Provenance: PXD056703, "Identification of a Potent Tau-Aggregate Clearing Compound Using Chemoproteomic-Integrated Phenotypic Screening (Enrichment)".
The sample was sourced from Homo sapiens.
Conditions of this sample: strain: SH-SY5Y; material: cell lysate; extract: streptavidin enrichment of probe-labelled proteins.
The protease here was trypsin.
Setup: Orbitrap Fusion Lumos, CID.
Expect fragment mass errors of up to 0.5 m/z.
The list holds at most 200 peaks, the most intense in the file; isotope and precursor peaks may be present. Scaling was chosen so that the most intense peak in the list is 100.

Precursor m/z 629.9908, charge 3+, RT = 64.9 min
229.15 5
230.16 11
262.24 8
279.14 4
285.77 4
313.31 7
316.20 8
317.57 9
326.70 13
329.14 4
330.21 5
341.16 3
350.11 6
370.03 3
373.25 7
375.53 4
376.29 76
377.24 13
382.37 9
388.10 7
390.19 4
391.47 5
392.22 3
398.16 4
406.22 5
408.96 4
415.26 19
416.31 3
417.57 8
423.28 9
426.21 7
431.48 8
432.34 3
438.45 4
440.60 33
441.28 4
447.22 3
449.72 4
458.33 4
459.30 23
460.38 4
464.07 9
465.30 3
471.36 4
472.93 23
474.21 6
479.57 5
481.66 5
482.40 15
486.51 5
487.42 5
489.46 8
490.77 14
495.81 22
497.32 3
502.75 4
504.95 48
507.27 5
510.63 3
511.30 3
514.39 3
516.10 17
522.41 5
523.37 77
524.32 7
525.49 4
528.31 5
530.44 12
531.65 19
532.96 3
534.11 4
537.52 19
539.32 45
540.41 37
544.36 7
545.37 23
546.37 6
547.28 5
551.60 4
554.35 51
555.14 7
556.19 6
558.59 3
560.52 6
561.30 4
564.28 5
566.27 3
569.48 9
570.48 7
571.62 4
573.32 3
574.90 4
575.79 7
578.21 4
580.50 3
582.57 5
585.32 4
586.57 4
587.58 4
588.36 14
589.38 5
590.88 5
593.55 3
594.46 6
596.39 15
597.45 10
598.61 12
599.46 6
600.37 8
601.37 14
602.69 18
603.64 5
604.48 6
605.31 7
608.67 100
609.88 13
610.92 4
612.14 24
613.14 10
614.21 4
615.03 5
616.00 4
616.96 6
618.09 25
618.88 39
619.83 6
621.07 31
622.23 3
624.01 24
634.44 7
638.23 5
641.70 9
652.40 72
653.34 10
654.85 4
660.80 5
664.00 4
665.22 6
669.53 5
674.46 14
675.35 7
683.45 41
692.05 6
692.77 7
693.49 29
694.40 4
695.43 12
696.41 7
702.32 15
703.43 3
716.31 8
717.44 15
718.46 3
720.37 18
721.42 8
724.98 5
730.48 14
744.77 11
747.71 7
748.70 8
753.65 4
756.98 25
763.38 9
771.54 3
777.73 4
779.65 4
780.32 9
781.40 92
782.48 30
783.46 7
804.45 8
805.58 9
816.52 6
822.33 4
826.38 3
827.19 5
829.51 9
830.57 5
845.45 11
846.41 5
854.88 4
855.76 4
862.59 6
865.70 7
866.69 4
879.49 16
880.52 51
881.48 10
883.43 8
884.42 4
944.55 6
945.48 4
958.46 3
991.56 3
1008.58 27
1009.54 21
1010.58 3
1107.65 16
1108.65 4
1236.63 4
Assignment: YDGK(+229.16)WEVEEM(+15.99)K(+229.16)
Certainty: very high
Mods: a TMT 6/10/11-plex tag on K4, oxidation on M10 and a TMT 6/10/11-plex tag on K11
Calculated mass: 1886.9490 Da
Matched intensity: 40%
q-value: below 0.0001
Source protein: Calnexin (CANX, P27824)
Protein positions: 100-110
Species: Homo sapiens
Measured neutral mass: 1886.951 Da
Residues the ladder does not order: Y1-D2, G3-K4
Marked peaks:
262.24: y2^2
279.14: b2
326.70: y3^2
376.29: y1
377.24: y1 iso1
440.60: b5^2 or y5^2
495.81: b6-18^2
504.95: b6^2
523.37: y2
524.32: y2 iso1
545.37: b7-18^2
554.35: b7^2
598.61: y7^2
618.88: b8^2
624.01: precursor-18^3
652.40: y3
653.34: y3 iso1
674.46: b9-18^2
683.45: b9^2
693.49: b4
694.40: b4 iso1
756.98: b10^2
781.40: y4
782.48: y4 iso1
805.58: y9^2
879.49: b5
880.52: y5
881.48: y5 iso1
1008.58: b6
1107.65: b7
1108.65: b7 iso1
1236.63: b8